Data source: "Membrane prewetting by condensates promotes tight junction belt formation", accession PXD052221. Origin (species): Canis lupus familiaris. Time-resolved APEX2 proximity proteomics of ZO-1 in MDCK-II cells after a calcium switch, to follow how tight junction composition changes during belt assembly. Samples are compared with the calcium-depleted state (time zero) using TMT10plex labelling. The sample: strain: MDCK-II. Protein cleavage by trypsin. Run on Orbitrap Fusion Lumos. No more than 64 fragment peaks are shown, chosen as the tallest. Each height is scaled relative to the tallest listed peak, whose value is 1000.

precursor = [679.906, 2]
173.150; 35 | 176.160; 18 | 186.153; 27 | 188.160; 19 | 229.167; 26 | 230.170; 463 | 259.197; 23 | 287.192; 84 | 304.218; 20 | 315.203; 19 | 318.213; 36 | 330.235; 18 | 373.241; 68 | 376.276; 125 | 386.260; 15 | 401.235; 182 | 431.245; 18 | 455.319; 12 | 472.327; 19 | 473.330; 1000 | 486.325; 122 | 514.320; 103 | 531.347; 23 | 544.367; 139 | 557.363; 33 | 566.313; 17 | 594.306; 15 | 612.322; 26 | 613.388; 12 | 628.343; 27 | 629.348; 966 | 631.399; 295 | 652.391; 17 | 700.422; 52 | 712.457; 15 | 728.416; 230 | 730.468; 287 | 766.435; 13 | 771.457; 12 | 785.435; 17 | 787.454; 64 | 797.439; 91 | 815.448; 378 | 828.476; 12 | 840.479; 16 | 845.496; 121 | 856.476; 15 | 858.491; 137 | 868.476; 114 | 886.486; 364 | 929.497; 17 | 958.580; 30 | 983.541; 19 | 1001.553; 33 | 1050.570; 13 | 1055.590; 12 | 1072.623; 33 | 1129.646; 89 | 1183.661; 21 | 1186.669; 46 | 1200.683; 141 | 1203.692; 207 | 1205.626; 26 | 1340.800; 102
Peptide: (tmt)-GNLDVSAPK(tmt)
Probability correct: 0.99
Competing matches: none
Mods: a TMT 6/10/11-plex tag on the N-terminus and a TMT 6/10/11-plex tag on K9
Cleavages seen: 8 of 8
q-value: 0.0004
Stretches of unproven order: none
Interpreted peaks:
230.170  cleaved tag
259.197  a1
287.192  b1
373.241  a2
376.276  y1
401.235  b2
455.319  y2-H2O
473.330  y2
486.325  a3
514.320  b3
544.367  y3
612.322  b4-NH3
613.388  y4-H2O
629.348  b4
631.399  y4
700.422  a5
712.457  y5-H2O
728.416  b5
730.468  y5
787.454  a6
797.439  b6-H2O
815.448  b6
828.476  y6-NH3
845.496  y6
858.491  a7
868.476  b7-H2O
886.486  b7
958.580  y7
983.541  b8
1055.590  y8-NH3
1072.623  y8